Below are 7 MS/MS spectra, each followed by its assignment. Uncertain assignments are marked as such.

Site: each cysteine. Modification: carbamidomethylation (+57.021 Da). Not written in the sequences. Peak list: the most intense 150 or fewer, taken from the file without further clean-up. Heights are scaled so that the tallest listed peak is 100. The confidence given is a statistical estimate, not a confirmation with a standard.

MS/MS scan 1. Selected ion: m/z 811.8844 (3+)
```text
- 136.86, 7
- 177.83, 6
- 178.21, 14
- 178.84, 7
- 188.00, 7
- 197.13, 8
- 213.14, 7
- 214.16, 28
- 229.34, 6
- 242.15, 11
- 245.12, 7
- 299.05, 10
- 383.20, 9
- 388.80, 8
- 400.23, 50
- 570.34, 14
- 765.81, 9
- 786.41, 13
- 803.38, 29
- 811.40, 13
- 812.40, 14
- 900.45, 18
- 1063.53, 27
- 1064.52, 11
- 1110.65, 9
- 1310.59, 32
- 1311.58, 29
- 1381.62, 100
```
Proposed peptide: not identified

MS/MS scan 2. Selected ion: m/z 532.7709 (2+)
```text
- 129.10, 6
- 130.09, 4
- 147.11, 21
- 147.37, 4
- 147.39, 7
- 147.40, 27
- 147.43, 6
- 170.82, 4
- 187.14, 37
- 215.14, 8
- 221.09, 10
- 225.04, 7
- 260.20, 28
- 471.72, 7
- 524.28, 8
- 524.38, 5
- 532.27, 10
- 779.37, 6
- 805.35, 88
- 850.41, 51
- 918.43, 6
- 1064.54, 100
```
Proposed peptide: unassigned

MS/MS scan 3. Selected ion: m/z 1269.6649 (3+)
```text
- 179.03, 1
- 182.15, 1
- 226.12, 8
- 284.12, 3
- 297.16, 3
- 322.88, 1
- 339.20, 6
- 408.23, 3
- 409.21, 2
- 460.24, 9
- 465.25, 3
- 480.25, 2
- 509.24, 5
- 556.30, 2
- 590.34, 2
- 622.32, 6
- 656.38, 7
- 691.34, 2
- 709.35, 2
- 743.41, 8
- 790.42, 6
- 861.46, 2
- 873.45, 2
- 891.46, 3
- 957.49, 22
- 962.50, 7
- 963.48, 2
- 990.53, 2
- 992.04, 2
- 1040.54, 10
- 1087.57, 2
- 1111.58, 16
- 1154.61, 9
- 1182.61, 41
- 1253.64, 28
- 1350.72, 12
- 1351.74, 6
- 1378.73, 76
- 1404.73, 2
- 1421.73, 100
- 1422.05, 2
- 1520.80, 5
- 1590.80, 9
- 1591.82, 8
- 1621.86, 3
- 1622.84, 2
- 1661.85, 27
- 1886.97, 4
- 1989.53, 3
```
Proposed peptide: RVTEAVSPAEAAPVPDAPQLSVTVPAPAQPEVATPTDK [high, 90%]
Calculated monoisotopic mass: 3805.9738 Da | Protein: Src substrate cortactin isoform X1 (LOC113499222, A0A7E5W471) | Position in protein: 375-412
Fragment assignments: internal PQ 226.12; internal PDA 284.12; internal APQ 297.16; internal PQL 339.20; y4 460.24; internal PAPAQ 465.25; internal PDAPQ 509.24; b11++ 556.30; internal PDAPQL 622.32; b6 656.38; b7 743.41; y9 957.49; b10 1040.54; b11 1111.58; a12 1154.61; b12 1182.61; y12 1253.64; b14 1378.73; y14 1421.73; y15 1520.80; b16 1590.80; y16 1621.86; b17 1661.85; b19 1886.97

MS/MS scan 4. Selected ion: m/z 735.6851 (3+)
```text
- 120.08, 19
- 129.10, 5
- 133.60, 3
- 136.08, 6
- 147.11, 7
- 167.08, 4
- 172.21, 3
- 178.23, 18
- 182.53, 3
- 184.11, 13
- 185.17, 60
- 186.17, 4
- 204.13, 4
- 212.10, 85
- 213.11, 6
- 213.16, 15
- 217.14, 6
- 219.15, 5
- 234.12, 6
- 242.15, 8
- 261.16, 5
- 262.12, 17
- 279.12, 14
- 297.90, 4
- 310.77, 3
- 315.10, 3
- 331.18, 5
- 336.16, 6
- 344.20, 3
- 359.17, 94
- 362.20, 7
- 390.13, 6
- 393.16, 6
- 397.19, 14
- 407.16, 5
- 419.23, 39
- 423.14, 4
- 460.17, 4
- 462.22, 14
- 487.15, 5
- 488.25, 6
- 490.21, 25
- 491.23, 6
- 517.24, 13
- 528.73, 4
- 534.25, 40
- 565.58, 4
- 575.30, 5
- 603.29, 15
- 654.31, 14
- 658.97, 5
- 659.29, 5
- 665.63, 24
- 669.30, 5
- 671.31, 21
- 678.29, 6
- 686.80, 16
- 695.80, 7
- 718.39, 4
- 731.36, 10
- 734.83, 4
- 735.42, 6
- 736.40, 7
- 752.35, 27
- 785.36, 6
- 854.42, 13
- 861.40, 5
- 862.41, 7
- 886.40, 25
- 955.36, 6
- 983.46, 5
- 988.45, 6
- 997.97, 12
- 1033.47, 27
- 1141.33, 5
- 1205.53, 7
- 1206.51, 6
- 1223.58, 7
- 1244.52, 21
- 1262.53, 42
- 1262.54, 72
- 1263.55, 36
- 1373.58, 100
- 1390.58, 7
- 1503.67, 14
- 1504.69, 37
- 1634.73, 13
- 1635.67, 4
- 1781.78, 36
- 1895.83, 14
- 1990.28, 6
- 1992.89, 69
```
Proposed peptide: unassigned

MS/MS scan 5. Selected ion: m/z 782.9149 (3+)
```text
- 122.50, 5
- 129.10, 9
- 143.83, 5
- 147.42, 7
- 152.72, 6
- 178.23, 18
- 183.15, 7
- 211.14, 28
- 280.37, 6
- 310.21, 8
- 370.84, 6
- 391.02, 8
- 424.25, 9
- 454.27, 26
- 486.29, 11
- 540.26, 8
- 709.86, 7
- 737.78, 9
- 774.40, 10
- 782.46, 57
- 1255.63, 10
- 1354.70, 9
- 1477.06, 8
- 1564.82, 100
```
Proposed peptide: unknown

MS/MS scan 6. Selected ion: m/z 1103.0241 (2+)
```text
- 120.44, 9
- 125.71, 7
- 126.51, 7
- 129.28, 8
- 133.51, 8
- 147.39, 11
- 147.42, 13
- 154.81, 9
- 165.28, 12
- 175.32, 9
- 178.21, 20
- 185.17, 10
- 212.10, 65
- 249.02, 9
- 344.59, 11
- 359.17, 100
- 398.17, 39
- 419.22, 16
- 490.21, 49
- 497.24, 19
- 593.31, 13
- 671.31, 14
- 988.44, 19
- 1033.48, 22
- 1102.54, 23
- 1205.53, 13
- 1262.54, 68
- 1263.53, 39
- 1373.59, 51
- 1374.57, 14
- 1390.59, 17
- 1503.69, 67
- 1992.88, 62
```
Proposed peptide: unassigned

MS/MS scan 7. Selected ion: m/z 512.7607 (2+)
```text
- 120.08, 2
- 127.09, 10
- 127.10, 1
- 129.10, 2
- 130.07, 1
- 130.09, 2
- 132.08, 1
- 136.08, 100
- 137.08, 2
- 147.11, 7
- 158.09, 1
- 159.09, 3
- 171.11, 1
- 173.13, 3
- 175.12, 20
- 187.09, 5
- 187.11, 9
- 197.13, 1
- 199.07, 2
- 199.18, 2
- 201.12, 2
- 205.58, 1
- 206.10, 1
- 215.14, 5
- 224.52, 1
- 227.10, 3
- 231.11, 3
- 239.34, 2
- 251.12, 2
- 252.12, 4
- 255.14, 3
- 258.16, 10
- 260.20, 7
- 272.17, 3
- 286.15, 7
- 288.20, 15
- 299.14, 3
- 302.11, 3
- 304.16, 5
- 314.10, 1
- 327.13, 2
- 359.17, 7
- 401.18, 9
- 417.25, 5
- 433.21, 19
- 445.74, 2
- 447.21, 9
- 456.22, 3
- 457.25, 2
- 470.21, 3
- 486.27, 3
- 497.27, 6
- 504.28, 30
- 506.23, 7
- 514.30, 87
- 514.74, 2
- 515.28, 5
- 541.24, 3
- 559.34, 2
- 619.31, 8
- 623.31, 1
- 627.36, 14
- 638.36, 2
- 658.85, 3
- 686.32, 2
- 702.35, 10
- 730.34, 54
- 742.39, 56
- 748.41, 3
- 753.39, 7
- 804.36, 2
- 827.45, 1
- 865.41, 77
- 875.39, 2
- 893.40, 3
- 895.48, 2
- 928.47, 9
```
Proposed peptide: no reliable match

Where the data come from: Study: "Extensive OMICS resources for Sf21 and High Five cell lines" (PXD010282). Species in the dataset: Spodoptera frugiperda and Trichoplusia ni. The sample was digested using trypsin. These are deconvoluted peaks, so an ion of higher charge, the precursor included, can appear at its 1+ m/z.